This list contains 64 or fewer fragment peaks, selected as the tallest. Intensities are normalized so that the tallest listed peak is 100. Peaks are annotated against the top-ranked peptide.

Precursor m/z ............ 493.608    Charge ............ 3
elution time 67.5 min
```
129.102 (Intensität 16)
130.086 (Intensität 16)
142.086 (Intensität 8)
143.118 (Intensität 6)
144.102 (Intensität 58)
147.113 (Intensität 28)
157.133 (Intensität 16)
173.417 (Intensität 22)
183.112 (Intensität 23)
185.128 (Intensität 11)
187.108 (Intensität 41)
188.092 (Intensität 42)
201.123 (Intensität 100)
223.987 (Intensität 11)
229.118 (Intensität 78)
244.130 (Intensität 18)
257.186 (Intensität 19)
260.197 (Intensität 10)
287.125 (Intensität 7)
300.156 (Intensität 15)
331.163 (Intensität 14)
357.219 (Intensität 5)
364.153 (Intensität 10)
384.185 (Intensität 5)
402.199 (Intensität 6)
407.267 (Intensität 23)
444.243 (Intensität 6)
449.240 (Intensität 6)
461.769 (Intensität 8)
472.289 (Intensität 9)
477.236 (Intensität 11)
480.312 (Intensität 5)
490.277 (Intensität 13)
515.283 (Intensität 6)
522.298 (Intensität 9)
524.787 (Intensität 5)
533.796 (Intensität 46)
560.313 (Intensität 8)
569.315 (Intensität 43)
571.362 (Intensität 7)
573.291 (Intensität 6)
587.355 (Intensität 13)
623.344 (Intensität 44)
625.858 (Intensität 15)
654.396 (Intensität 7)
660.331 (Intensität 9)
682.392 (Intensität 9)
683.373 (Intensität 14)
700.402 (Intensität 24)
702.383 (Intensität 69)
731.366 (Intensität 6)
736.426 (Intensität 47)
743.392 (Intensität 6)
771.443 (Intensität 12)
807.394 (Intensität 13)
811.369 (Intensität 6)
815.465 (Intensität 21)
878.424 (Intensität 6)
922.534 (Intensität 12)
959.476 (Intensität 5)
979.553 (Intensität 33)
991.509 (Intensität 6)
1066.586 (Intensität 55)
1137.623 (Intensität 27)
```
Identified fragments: 147.113 [y1]; 260.197 [y2]; 407.267 [y3]; 522.298 [y4]; 623.344 [y5]; 736.426 [y6]; 922.534 [y7]; 461.769 [y7^2+]; 979.553 [y8]; 490.277 [y8^2+]; 1066.586 [y9]; 533.796 [y9^2+]; 1137.623 [y10]; 569.315 [y10^2+]; 625.858 [y11^2+]; 683.373 [y12^2+]; 229.118 [b2]; 743.392 [b7]; 129.102 [y1-18]; 130.086 [y1-17]; 524.787 [y9-18^2+]; 560.313 [y10-18^2+]; 201.123 [a2]; 157.133 [int. LA-28]; 185.128 [int. LA]; 244.130 [int. GK(cm)]; 300.156 [int. DLA]; 331.163 [int. SGK(cm)]; 364.153 [int. TDF]; 402.199 [int. ASGK(cm)]; 477.236 [int. ITDF]
Shortlist: {"IDLASGK(cm)ITDFIK": "likely"}
Measured neutral mass: 1477.802 Da

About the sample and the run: The sample is from Saccharomyces cerevisiae. The digestion used trypsin. Instrument of acquisition: Orbitrap Fusion.